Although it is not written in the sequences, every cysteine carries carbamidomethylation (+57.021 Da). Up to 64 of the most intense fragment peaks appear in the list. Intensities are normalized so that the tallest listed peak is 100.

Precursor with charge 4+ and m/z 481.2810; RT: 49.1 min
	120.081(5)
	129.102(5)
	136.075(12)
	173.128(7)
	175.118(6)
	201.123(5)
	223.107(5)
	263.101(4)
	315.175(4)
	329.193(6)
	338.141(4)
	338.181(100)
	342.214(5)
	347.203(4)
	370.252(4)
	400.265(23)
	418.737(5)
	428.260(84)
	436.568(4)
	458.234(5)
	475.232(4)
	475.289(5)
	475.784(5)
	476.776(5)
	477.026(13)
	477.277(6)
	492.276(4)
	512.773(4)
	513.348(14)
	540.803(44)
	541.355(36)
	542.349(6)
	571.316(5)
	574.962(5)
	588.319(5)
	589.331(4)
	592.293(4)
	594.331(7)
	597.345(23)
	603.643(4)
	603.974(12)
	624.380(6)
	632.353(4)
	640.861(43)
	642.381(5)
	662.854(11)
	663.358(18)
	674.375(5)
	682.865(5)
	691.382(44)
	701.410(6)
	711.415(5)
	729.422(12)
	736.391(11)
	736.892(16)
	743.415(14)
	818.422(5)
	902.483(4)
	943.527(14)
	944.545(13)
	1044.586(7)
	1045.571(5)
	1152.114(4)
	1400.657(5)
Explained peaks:
y1 175.12
y2 338.18
y6^2 418.74
y7^2 475.29
y8^2 540.80
y9^2 597.35
y10^2 640.86
y11^2 691.38
y15^3 589.33
b3 315.18
b4 428.26
b6 642.38
b7 729.42
y10-17^2 632.35
y11-17^2 682.87
b6-18 624.38
b7-18 711.42
a4 400.27
precursor-18^4 476.78
precursor-17^4 477.03
int. SL-28 173.13
int. SL 201.12
Imm-Y 136.08
precursor-17^4 iso1 477.28
Hits:
1. RASLLTSLMLVKRDYR (confidence 0.99)
Theoretical neutral mass: 1921.0931 Da; Precursor mass error: +0.9 ppm; Bonds covered: 11 of 15; Organism: Homo sapiens; Measured neutral mass: 1921.095 Da

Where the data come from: Material from Homo sapiens was analysed. For digestion, trypsin was used. The data were collected using HCD fragmentation.